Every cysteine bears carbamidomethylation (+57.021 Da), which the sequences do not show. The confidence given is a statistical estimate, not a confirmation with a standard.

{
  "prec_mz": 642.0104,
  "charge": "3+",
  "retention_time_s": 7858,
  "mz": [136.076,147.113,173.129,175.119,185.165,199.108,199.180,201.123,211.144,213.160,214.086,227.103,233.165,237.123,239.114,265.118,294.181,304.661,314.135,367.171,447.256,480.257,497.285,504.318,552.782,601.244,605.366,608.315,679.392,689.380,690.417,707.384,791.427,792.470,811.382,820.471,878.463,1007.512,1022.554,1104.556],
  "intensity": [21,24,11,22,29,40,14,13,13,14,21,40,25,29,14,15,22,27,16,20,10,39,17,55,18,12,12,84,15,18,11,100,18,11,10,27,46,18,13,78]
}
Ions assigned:
m/z 147.113: y1 +K
m/z 294.181: y2 +F
m/z 504.318: y4 +PL
m/z 605.366: y5 +T
m/z 791.427: y7 +GE
m/z 878.463: y8 +S
m/z 1007.512: y9 +E
m/z 1104.556: y10 +P
m/z 552.782: y10^2
m/z 239.114: b2 +HT
m/z 367.171: b3 +Q
m/z 480.257: b4 +I
m/z 608.315: b5 +Q
m/z 304.661: b5^2
m/z 707.384: b6 +V
m/z 820.471: b7 +L
m/z 679.392: a6
m/z 792.470: a7
m/z 185.165: int VL-CO
m/z 199.108: int TP
m/z 211.144: int LP
m/z 213.160: int VL
m/z 227.103: int PE
m/z 314.135: int PES
m/z 601.244: int PESGET
Putative peptide: HTQIQVLPESGETPLFK
Estimated confidence: almost certain
Molecular formula: C87H138N22O27
Precursor error: -0.4 ppm
Species: Taeniopygia guttata
Measured neutral mass: 1923.009 Da
Residues the ladder does not order: H1-T2, G11-E12, P14-L15

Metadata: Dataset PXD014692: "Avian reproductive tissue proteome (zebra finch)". Sample: Taeniopygia guttata. The study characterises the germline-restricted chromosome (GRC) of the zebra finch and tests whether GRC-linked gene paralogs are translated. Testes from seven males and ovaries from two females were analysed by gel-fractionated shotgun proteomics, searching for peptides specific to GRC-linked versus autosomal paralogs. The peptides come from proteins digested with trypsin. Spectra from Q Exactive, fragmentation method HCD.